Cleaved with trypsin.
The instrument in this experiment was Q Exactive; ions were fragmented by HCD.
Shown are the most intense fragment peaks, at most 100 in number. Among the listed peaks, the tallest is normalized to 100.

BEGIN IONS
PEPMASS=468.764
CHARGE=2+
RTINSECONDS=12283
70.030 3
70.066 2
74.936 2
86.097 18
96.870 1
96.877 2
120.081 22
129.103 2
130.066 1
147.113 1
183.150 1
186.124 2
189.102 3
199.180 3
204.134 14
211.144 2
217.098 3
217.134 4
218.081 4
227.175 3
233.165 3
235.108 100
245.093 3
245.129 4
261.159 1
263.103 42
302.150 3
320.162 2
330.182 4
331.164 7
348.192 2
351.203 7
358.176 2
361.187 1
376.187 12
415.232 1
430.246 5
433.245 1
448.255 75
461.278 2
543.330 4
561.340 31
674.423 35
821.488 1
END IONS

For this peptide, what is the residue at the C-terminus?
Lysine (K)

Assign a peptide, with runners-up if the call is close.
N[Deamidated]FLLPFGK
Chance of being right: 99%

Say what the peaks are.
immonium P (70.066); immonium L/I (86.097); immonium F (120.081); y1-H2O (129.103); y1 (147.113); int. LP-CO (183.150); y2-H2O (186.124); int. LL-CO (199.180); y2 (204.134); int. LP (211.144); int. PF-CO (217.134); int. LL (227.175); int. FL-CO (233.165); a2 (235.108); b2-H2O (245.093); int. PF (245.129); int. FL (261.159); b2 (263.103); int. PFG (302.150); a3 (348.192); y3 (351.203); b3-H2O (358.176); b3 (376.187); int. LPFG (415.232); y4-H2O (430.246); y4 (448.255); y5 (561.340); y6 (674.423); y7 (821.488)

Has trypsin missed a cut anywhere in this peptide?
It has none.

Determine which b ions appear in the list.
b2 and b3.

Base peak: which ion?
m/z 235.108, ion a2, the first 2 residues (NF), charge 1+, minus CO.

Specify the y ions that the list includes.
y1, y2, y3, y4, y5, y6 and y7.